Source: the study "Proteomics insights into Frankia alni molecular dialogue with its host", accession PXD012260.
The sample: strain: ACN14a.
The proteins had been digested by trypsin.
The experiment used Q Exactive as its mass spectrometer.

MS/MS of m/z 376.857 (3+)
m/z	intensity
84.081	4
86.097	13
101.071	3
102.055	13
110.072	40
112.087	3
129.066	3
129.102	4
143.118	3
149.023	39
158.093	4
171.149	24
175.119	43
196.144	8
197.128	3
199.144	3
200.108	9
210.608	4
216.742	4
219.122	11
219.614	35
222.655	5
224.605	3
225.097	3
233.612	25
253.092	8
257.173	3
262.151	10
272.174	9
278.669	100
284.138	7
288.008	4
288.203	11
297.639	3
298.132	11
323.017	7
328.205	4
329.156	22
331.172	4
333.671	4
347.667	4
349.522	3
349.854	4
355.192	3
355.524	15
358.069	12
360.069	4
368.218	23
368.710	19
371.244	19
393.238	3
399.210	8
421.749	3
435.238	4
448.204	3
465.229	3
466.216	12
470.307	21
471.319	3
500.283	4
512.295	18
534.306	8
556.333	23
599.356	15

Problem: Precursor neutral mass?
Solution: First m/z − 1.00728, then × 3: 1127.549 Da.

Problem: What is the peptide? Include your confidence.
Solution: RGN(deam)HEVM(ox)IR
P(correct): 0.98

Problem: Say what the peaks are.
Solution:
m/z 175.119: y(1)
m/z 110.072: H immonium
m/z 233.612: b(4)²⁺
m/z 329.156: b(3)
m/z 470.307: y(4)-CH4SO
m/z 355.524: parent-CH4SO³⁺
m/z 86.097: L/I immonium
m/z 102.055: E immonium
m/z 466.216: b(4)
m/z 288.203: y(2)
m/z 298.132: b(5)²⁺
m/z 534.306: y(4)
m/z 158.093: y(1)-NH3
m/z 435.238: y(3)
m/z 347.667: b(6)²⁺
m/z 225.097: b(4)-NH3²⁺
m/z 448.204: b(4)-H2O
m/z 224.605: b(4)-H2O²⁺
m/z 112.087: R-NH3 immonium

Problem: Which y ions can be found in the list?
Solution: y1, y2, y3 and y4.

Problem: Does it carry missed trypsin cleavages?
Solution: 1 found, after R1.